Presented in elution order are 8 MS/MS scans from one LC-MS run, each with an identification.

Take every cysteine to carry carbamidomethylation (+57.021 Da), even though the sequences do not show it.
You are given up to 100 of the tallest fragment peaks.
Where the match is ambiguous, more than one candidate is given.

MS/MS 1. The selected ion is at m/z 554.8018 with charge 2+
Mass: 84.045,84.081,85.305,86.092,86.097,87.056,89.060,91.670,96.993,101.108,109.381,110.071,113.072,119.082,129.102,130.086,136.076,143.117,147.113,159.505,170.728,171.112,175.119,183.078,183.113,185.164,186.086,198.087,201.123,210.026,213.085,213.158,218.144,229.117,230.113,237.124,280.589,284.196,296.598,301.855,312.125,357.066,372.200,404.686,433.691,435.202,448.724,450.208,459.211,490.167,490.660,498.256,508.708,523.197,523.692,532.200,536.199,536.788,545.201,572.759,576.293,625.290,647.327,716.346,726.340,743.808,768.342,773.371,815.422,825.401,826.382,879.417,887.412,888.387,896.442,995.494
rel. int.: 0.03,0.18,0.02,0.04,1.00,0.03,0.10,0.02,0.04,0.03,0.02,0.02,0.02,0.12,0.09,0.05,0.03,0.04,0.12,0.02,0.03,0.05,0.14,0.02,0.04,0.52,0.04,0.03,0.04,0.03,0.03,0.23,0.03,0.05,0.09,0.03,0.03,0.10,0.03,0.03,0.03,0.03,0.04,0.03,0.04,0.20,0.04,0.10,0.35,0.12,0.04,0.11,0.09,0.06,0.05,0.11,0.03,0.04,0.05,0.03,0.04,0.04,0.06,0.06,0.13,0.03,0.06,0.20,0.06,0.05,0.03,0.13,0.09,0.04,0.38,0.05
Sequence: IVAVTGAEAQK and a sodium ion in place of a proton (+21.982 Da), position not fixed by the fragments 90%
Protein's organism: Mus musculus
Measured neutral mass: 1107.589 Da
What each peak is:
147.11  y1 +K
625.29  y6
726.34  y7 +T
825.40  y8 +V
896.44  y9 +A
448.72  y9++
995.49  y10 +V
498.26  y10++
213.16  b2 +IV
284.20  b3 +A
129.10  y1-H2O
130.09  y1-NH3
404.69  y8-NH3++
879.42  y9-NH3
185.16  a2
143.12  internal-VA-CO
171.11  internal-VA
183.11  internal-VT-H2O
201.12  internal-VT
230.11  internal-TGA
84.05  imm. Q-NH3
84.08  imm. K-NH3
86.10  imm. L/I
101.11  imm. K

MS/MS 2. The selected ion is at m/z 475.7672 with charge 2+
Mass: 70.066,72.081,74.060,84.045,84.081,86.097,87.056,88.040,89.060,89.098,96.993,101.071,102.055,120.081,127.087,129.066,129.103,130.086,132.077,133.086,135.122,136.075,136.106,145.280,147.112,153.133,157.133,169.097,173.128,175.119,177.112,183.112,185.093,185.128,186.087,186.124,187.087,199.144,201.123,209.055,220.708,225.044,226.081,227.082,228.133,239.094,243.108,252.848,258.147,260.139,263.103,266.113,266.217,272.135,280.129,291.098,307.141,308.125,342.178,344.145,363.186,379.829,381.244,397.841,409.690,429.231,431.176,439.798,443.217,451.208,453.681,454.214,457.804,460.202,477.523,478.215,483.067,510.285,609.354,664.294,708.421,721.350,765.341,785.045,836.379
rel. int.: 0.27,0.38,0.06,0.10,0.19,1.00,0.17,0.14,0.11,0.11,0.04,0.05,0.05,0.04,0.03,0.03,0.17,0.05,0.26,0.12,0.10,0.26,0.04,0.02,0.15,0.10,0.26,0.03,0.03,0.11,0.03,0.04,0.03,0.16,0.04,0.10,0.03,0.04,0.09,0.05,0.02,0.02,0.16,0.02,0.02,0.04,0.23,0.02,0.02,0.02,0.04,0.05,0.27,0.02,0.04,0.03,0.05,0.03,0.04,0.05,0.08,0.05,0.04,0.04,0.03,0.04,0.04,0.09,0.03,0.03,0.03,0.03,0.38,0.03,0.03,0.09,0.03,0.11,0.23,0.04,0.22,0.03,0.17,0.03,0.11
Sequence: NQVVEDLK[Label:13C(6)] 99%
Matched intensity: 42%
Protein's organism: Mus musculus
Measured neutral mass: 949.520 Da
What each peak is:
153.13  y1 +K[Label:13C(6)]
266.22  y2 +L
381.24  y3 +D
510.29  y4 +E
609.35  y5 +V
708.42  y6 +V
243.11  b2 +NQ
342.18  b3 +V
135.12  y1-H2O
136.11  y1-NH3
226.08  b2-NH3
87.06  a1
344.15  internal-VED
72.08  imm. V
84.05  imm. E-H2O
86.10  imm. L/I
88.04  imm. D
101.07  imm. Q
102.06  imm. E

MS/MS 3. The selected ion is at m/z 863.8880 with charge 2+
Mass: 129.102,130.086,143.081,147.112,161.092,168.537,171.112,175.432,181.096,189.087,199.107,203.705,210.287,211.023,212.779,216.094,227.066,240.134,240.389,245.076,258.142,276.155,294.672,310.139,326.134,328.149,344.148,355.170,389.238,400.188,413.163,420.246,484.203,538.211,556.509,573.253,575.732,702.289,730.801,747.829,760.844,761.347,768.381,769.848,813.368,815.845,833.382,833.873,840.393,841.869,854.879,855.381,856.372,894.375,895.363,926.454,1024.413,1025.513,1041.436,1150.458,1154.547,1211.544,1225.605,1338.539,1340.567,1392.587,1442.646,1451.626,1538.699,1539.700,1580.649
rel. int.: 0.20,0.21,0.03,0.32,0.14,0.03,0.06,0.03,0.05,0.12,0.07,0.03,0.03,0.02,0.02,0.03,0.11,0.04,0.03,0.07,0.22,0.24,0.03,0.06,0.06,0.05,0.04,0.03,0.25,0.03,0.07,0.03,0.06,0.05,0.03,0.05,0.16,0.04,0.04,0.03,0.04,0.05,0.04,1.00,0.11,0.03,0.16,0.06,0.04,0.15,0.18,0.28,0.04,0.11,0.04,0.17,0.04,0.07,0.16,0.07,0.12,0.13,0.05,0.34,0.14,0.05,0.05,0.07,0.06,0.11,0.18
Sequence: TSPTEGLADNTNDLEK with a sodium ion in place of a proton (+21.982 Da); the site is not settled 90%
Protein's organism: Mus musculus
Measured neutral mass: 1725.761 Da
What each peak is:
147.11  y1 +K
276.16  y2 +E
389.24  y3 +L
855.38  y7
1041.44  y9 +AD
1211.54  y11 +GL
1538.70  y14 +PTE
769.85  y14++
813.37  y15++ +S
189.09  b2 +TS
573.25  b6
1338.54  b13
1451.63  b14 +L
1580.65  b15 +E
129.10  y1-H2O
130.09  y1-NH3
1024.41  y9-NH3
760.84  y14-H2O++
761.35  y14-NH3++
161.09  a2
258.14  a3
854.88  precursor-H2O++
171.11  internal-GL
181.10  internal-PT-H2O
199.11  internal-PT
310.14  internal-PTE-H2O
328.15  internal-PTE

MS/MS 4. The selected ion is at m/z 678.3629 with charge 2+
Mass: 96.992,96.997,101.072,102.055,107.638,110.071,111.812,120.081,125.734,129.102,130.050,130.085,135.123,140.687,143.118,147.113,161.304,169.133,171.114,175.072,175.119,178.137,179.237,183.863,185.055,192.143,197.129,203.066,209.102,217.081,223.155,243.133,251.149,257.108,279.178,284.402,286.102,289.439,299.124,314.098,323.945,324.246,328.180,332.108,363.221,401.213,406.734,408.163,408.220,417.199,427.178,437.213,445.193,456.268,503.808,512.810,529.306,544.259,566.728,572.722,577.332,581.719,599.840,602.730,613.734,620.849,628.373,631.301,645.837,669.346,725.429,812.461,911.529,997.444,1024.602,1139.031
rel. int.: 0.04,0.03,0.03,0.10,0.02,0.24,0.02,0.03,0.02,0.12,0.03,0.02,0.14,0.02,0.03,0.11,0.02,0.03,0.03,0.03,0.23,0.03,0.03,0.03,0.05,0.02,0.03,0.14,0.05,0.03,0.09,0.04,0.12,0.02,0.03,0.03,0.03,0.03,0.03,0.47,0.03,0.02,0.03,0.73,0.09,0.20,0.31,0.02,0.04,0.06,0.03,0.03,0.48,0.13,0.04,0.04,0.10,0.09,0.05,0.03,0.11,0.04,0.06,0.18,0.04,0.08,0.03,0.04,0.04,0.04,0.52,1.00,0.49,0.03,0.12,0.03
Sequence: N[Deamidated]SELVSPVKPER 99%
Matched intensity: 71%
Protein's organism: Mus musculus
Measured neutral mass: 1354.711 Da
What each peak is:
175.12  y1 +R
401.21  y3 +PE
529.31  y4 +K
628.37  y5 +V
725.43  y6 +P
363.22  y6++
812.46  y7 +S
406.73  y7++
911.53  y8 +V
456.27  y8++
512.81  y9++ +L
577.33  y10++ +E
620.85  y11++ +S
203.07  b2 +N[Deamidated]S
332.11  b3 +E
445.19  b4 +L
544.26  b5 +V
503.81  y9-H2O++
185.06  b2-H2O
314.10  b3-H2O
427.18  b4-H2O
175.07  a2
417.20  a4
169.13  internal-PV-CO
197.13  internal-PV
217.08  internal-SE
243.13  internal-EL
102.06  imm. E

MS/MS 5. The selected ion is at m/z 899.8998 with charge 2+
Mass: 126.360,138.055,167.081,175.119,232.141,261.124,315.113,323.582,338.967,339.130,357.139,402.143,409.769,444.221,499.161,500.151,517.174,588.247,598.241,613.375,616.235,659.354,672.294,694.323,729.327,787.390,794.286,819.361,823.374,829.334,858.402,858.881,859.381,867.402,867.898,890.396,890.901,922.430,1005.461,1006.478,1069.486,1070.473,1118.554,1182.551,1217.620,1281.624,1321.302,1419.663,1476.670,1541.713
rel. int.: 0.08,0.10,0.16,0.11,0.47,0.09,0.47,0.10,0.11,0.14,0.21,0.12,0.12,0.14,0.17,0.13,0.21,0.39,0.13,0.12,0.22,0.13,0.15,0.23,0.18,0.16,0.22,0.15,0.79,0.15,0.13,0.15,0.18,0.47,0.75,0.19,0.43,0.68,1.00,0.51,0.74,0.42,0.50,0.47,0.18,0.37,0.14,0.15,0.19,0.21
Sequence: CPGSDVIM[Oxidation]VENANYGR isolated at M+1 99%
Matched intensity: 61%
Protein's organism: Mus musculus
Measured neutral mass: 1797.785 Da (M+1 peak)
What each peak is:
175.12  y1 +R
232.14  y2 +G
694.32  y6
823.37  y7 +E
922.43  y8 +V
1069.49  y9 +M[Oxidation]
1182.55  y10 +I
1281.62  y11 +V
315.11  b3 +CPG
402.14  b4 +S
517.17  b5 +D
616.24  b6 +V
729.33  b7 +I
1118.55  y10-CH4SO
1217.62  y11-CH4SO
499.16  b5-H2O
588.25  a6
867.40  precursor-CH4SO++
890.40  precursor-H2O++
890.90  precursor-NH3++
261.12  internal-IM[Oxidation]
357.14  internal-PGSD
867.90  precursor-CH4SO++ 13C

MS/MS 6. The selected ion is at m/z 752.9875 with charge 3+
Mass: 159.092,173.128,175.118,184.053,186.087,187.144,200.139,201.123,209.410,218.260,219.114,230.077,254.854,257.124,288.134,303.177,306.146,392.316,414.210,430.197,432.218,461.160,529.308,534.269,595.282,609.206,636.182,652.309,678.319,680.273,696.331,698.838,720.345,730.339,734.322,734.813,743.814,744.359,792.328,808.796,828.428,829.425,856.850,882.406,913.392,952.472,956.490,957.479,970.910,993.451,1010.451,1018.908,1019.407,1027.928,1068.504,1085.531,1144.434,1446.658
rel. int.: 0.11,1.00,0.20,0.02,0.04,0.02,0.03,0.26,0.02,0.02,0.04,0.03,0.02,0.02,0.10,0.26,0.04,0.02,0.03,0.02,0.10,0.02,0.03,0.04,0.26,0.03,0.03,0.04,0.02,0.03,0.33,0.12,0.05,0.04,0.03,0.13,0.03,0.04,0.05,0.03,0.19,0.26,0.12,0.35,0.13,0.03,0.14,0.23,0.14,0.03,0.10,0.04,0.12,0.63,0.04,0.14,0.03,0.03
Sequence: TTNDLEDSYGQEWTYEQR with a sodium ion in place of a proton (+21.982 Da); the site is not settled 90%
Protein's organism: Mus musculus
Measured neutral mass: 2255.941 Da
What each peak is:
175.12  y1 +R
303.18  y2 +Q
432.22  y3 +E
595.28  y4 +Y
696.33  y5 +T
882.41  y6 +W
734.81  y11++
792.33  y12++ +D
856.85  y13++ +E
913.39  y14++ +L
970.91  y15++ +D
1027.93  y16++ +N
414.21  y3-H2O
678.32  y5-H2O
1018.91  y16-H2O++
1019.41  y16-NH3++
186.09  internal-GQ
230.08  internal-ND
288.13  internal-WT
159.09  imm. W

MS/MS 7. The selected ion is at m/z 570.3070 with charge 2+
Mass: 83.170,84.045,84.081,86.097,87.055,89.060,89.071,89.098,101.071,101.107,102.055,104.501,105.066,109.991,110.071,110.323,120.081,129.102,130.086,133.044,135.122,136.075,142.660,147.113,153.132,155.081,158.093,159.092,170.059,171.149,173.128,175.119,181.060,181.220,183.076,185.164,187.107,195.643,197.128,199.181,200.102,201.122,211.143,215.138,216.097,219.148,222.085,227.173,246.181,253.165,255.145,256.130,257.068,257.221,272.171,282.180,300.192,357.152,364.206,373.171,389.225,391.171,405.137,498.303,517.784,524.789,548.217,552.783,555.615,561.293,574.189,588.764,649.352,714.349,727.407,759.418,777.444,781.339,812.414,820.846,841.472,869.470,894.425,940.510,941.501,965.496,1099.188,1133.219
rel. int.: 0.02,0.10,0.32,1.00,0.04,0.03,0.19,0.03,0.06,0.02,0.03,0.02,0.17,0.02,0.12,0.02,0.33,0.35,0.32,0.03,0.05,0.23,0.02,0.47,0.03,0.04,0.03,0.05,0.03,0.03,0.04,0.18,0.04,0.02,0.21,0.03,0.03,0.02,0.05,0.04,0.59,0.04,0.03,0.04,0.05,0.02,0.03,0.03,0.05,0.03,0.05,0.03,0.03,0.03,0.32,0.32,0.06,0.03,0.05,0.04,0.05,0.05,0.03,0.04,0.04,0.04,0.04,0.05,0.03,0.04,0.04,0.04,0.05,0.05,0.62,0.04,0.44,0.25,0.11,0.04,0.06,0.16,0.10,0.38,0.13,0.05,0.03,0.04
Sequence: AQYPIADLVK plus a sodium ion in place of a proton (+21.982 Da), site not determined 90%
Protein's organism: Mus musculus
Measured neutral mass: 1138.599 Da
What each peak is:
147.11  y1 +K
246.18  y2 +V
777.44  y7
389.23  y7++
940.51  y8 +Y
200.10  b2 +AQ
781.34  b7
894.43  b8 +L
129.10  y1-H2O
130.09  y1-NH3
183.08  b2-NH3
561.29  precursor-H2O++
211.14  internal-PI
282.18  internal-PIA
84.05  imm. Q-NH3
84.08  imm. K-NH3
86.10  imm. L/I
101.07  imm. Q
101.11  imm. K
136.08  imm. Y

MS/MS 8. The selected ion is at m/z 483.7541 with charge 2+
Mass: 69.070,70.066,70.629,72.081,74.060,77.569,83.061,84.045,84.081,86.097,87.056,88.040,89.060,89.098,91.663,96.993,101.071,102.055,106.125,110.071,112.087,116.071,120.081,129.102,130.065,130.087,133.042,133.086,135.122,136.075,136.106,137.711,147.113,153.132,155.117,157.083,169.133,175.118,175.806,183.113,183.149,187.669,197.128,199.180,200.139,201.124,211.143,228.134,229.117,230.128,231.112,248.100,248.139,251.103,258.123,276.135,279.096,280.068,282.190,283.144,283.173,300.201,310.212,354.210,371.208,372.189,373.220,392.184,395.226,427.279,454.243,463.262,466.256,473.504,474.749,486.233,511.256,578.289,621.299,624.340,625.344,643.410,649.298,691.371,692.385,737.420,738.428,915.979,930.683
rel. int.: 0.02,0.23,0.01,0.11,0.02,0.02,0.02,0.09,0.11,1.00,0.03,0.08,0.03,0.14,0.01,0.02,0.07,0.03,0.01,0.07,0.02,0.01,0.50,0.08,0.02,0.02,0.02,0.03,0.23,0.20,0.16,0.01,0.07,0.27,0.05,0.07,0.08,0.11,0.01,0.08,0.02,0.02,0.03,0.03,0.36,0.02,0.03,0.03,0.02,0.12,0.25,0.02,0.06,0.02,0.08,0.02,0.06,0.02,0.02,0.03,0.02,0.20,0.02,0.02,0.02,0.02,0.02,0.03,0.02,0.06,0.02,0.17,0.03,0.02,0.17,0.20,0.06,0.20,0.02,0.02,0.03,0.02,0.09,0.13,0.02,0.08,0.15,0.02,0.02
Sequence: QFLDYFK[Label:13C(6)] 99%
Matched intensity: 57%
Measured neutral mass: 965.494 Da
What each peak is:
153.13  y1 +K[Label:13C(6)]
300.20  y2 +F
463.26  y3 +Y
578.29  y4 +D
691.37  y5 +L
276.14  b2 +QF
135.12  y1-H2O
136.11  y1-NH3
282.19  y2-H2O
283.17  y2-NH3
258.12  b2-H2O
371.21  b3-H2O
372.19  b3-NH3
486.23  b4-H2O
649.30  b5-H2O
101.07  a1
248.14  a2
474.75  precursor-H2O++
201.12  internal-LD-CO
229.12  internal-LD
251.10  internal-DY-CO
279.10  internal-DY
84.05  imm. Q-NH3
86.10  imm. L/I
88.04  imm. D
120.08  imm. F
136.08  imm. Y

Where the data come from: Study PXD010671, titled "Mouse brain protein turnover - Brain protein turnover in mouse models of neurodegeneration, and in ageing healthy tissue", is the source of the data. Biological source: Mus musculus. Sample conditions: medium: heavy lysine (13C6-lysine) diet. The peptides come from proteins digested with trypsin. The measurements used Q Exactive as the mass spectrometer and HCD for fragmentation.